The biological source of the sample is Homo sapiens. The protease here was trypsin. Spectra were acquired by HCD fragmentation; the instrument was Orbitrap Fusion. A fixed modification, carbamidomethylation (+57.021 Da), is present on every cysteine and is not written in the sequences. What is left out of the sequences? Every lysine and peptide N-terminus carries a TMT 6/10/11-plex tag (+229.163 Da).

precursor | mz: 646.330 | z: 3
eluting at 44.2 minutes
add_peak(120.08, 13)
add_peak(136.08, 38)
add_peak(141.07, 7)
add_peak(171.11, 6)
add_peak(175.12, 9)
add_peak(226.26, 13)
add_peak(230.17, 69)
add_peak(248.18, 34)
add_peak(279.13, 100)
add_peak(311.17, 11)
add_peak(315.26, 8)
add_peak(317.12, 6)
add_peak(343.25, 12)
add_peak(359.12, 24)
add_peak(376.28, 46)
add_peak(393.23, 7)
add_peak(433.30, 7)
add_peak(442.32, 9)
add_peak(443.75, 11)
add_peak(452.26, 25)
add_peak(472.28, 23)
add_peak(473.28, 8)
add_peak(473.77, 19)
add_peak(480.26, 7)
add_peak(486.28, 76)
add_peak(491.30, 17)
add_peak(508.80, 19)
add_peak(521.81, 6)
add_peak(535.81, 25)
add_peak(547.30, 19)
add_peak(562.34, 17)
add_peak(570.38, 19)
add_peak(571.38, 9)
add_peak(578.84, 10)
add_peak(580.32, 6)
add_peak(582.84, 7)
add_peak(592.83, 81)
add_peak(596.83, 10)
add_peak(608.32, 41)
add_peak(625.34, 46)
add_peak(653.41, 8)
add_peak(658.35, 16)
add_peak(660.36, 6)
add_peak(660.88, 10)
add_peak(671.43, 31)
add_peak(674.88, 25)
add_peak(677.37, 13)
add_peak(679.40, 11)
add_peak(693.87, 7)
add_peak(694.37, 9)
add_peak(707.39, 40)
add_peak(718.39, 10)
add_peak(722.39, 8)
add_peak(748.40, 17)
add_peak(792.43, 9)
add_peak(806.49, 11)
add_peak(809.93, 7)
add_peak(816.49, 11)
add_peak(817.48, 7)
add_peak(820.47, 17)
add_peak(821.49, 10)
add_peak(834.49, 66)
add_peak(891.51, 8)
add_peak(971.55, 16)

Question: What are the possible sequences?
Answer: {"IVQTYHVNMAGTNPY": 0.99}

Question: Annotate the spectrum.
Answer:
- Imm-Y, 136.08
- whole tag, 230.17
- y2, 279.13
- a1, 315.26
- b1, 343.25
- b2, 442.32
- b6²⁺, 486.28
- b7²⁺, 535.81
- b3, 570.38
- b8²⁺, 592.83
- b4-H2O, 653.41
- b9²⁺, 658.35
- b4, 671.43
- b10²⁺, 693.87
- b10²⁺+i, 694.37
- b11²⁺, 722.39
- a5, 806.49
- b5-H2O, 816.49
- b5, 834.49
- b6, 971.55

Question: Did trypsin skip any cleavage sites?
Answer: Zero missed sites.

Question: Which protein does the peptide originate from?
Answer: Alpha-actinin-1 (ACTN1, P12814), residues 578 to 592.

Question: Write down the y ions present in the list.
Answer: y2.

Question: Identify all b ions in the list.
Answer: b1, b2, b3, b4, b5, b6, b7, b8, b9, b10 and b11.